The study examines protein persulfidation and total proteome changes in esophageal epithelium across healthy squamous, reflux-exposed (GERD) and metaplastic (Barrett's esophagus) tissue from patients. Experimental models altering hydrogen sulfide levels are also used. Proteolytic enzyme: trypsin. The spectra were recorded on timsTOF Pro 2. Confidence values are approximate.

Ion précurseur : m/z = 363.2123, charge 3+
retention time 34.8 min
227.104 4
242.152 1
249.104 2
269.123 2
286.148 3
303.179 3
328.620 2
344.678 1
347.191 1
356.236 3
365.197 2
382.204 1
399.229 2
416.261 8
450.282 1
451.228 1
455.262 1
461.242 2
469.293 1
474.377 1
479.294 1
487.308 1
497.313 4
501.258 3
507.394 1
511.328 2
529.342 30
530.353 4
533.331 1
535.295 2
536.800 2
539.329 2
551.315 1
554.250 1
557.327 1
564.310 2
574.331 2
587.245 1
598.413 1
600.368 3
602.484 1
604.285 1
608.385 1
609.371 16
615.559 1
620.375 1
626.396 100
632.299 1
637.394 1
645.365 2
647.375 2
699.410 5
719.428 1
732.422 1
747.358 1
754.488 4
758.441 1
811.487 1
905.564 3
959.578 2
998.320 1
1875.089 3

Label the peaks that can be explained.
[(303.179, "y2"), (416.261, "y3"), (529.342, "y4"), (626.396, "y5"), (754.488, "y6"), (286.148, "y2-NH3"), (399.229, "y3-NH3"), (609.371, "y5-NH3")]

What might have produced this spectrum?
FEGKPLLQR [firm, 99%]